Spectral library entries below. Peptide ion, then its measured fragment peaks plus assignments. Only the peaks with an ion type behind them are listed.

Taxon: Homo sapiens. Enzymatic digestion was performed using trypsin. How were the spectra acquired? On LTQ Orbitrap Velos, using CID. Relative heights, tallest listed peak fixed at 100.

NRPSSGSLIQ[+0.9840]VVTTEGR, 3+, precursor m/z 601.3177
456.75,24 <b_9++>
462.23,41 <y_4>
521.27,36 <b_10++>
563.28,66 <y_5>
570.81,100 <b_11++>
620.34,52 <b_12++>
662.35,57 <y_6>
670.86,63 <b_13++>
712.39,31 <b_14-H2O++>
721.38,30 <b_14++>
743.41,12 <y_7-H2O>
761.42,25 <y_7>
776.90,13 <b_15-H2O++>
785.91,29 <b_15++>
799.41,14 <b_8>
814.42,14 <b_16++>
890.46,17 <y_8>
912.49,12 <b_9>
Confidence: 0.99